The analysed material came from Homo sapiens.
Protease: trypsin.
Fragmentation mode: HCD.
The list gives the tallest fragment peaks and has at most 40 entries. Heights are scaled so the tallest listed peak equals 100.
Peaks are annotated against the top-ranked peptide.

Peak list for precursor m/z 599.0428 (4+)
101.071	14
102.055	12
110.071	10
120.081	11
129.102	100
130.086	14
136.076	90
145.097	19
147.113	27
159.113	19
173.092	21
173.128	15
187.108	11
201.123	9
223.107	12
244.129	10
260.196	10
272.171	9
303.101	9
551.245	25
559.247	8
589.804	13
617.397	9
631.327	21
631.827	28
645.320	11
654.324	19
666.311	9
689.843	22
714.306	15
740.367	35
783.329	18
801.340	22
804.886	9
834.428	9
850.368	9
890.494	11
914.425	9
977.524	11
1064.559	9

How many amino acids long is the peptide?
The peptide has 22 residues.

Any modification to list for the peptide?
No, none.

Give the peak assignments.
147.11 [y1], 260.20 [y2], 617.40 [y5], 890.49 [y8], 977.52 [y9], 1064.56 [y10], 589.80 [y11²⁺], 654.32 [y12²⁺], 689.84 [y13²⁺], 740.37 [y14²⁺], 244.13 [b2], 551.25 [b5], 714.31 [b6], 801.34 [b7], 914.43 [b8], 129.10 [y1-H2O], 130.09 [y1-NH3], 645.32 [y12-H2O²⁺], 783.33 [b7-H2O], 145.10 [int(TA-CO)], 173.09 [int(TA)], 173.13 [int(SL-CO)], 201.12 [int(SL)], 101.07 [immonium Q], 102.06 [immonium E], 136.08 [immonium Y]

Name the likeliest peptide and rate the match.
1) KDSGYYSLTAENSSGTDTQKIK [99%]

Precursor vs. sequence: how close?
Using the theoretical m/z of 599.0421, one obtains an error of +1.1 ppm.

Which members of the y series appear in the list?
y1, y2, y5, y8, y9, y10, y11, y12, y13 and y14.

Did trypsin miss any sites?
The count is 2, after K1 and K20.